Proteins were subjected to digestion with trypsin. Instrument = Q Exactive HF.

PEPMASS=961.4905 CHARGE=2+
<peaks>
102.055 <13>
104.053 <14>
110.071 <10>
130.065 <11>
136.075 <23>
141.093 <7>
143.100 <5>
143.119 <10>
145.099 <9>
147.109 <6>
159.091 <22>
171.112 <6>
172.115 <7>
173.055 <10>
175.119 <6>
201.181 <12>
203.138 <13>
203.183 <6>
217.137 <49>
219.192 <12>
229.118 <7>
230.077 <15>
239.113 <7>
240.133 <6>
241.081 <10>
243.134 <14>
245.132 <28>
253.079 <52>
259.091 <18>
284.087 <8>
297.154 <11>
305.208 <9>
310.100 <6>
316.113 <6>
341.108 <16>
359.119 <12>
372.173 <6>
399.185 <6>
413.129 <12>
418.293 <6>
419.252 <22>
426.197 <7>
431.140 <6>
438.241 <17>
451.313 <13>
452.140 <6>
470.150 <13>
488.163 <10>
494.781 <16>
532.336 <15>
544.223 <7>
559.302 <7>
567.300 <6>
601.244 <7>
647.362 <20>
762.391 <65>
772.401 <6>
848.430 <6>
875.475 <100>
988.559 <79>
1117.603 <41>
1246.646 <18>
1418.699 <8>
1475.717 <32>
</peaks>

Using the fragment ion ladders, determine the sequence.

For the precursor at m/z 961.4905 in charge state 2+, the neutral mass is 1920.966 Da.

In the b series, reading runs from the N-terminus and begins at a proton (1.007):
b1 419.252: +418.245 = N with the terminal +304.21
b2 532.336: +113.084 = L/I
b3 647.362: +115.026 = D
b4 762.391: +115.029 = D
b5 875.475: +113.084 = L/I
b6 988.559: +113.084 = L/I
b7 1117.603: +129.044 = E
b8 1246.646: +129.043 = E
b10 1418.699: +172.053 = a mass that would fit D + G
b11 1475.717: +57.018 = G
Step from the last b ion to MH+ less water: 428.25 = unidentified residues

From these steps alone: [iTRAQ8plex]-NLDDLLEE[gap 172.053]G[gap 428.25]. Mass does not tell L from I, so L stands for either.

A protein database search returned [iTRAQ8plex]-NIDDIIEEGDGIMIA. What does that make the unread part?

Gap 172.053 -> GD (172.048)
Gap 428.25 -> IMIA (428.246)
Whole peptide: calculated 1920.966 Da, measured 1920.966.

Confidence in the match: confident, 99%
Fragment assignments: b5 875.475, b6 988.559, b4 762.391, int. IM-CO 217.137, b7 1117.603, b11 1475.717, int. IM 245.132, b1 419.252, b3 647.362, b8 1246.646, int. EE 259.091, b2 532.336, int. GDG 230.077, imm(M) 104.053, int. IE 243.134, imm(E) 102.055, y2 203.138, int. EGDG 359.119, int. GI-CO 143.119, int. EE-H2O 241.081, int. GD 173.055, b10 1418.699, int. ID 229.118, int. EEGD 431.140, int. IEE 372.173, int. EEG 316.113, int. GI 171.112